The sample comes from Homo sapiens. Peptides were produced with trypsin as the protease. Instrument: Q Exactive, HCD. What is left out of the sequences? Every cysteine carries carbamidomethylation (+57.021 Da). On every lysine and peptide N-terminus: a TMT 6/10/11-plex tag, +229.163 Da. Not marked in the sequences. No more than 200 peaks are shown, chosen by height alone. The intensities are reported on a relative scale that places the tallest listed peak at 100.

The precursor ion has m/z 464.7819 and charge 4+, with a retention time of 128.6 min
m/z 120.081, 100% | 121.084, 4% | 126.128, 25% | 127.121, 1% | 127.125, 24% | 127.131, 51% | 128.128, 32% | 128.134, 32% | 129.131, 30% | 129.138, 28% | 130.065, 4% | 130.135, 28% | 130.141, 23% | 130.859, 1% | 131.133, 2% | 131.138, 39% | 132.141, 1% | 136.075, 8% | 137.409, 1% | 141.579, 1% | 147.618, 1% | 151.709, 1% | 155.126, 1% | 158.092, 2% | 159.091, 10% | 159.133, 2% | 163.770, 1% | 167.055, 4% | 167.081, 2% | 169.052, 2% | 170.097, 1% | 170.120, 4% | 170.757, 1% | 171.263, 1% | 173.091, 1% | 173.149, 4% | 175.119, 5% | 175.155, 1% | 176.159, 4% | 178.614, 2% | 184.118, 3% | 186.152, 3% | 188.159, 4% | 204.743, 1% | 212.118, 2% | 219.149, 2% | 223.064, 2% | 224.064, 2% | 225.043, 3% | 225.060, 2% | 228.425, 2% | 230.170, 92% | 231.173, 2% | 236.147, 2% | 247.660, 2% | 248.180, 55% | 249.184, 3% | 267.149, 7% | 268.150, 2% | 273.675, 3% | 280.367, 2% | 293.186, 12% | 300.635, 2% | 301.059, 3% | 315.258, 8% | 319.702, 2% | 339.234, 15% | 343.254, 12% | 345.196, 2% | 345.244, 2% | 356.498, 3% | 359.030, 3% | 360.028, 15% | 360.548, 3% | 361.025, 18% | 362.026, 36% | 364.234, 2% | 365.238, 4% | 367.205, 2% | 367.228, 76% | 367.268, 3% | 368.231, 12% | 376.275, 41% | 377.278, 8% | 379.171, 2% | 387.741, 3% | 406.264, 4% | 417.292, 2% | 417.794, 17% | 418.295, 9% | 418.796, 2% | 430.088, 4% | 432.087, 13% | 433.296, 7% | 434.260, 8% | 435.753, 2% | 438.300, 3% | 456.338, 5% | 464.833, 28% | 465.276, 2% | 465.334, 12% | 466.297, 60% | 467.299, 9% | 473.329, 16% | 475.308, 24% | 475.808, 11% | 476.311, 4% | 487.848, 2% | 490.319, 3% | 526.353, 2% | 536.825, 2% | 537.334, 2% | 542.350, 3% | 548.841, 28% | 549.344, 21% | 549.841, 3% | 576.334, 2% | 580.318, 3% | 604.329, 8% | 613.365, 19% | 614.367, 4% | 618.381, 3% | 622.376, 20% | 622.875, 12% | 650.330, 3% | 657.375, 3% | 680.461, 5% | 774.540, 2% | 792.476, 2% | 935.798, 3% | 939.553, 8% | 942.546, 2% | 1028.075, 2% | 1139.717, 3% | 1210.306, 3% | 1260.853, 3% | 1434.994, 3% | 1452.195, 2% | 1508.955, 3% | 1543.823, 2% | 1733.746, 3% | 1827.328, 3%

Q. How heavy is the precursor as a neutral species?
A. The m/z less the proton mass (1.00728), all multiplied by 4, is 1855.098 Da.

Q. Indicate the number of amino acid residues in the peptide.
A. Number of residues: 9.

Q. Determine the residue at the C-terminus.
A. K, that is, lysine.

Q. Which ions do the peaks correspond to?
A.
- 376.275: y1
- 367.268: y2^2+
- 417.794: y3^2+
- 475.308: y4^2+
- 548.841: y5^2+
- 622.376: y6^2+
- 367.228: b1
- 184.118: b1^2+
- 613.365: b3
- 339.234: a1
- 438.300: a2
- 120.081: imm(F)
- 230.170: intact tag
- 126.128: reporter ion
- 127.121: reporter ion
- 127.125: reporter ion
- 127.131: reporter ion
- 128.128: reporter ion
- 128.134: reporter ion
- 129.131: reporter ion
- 129.138: reporter ion
- 130.135: reporter ion
- 130.141: reporter ion
- 131.133: reporter ion
- 131.138: reporter ion
- 121.084: imm(F) isotope
- 132.141: reporter ion isotope
- 231.173: intact tag isotope
- 368.231: b1 isotope
- 377.278: y1 isotope
- 418.295: y3^2+ isotope
- 418.796: y3^2+ 2nd isotope
- 475.808: y4^2+ isotope
- 476.311: y4^2+ 2nd isotope
- 549.344: y5^2+ isotope
- 549.841: y5^2+ 2nd isotope
- 614.367: b3 isotope
- 622.875: y6^2+ isotope

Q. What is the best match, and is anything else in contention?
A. HVFFFDTKK
Estimated probability: 0.99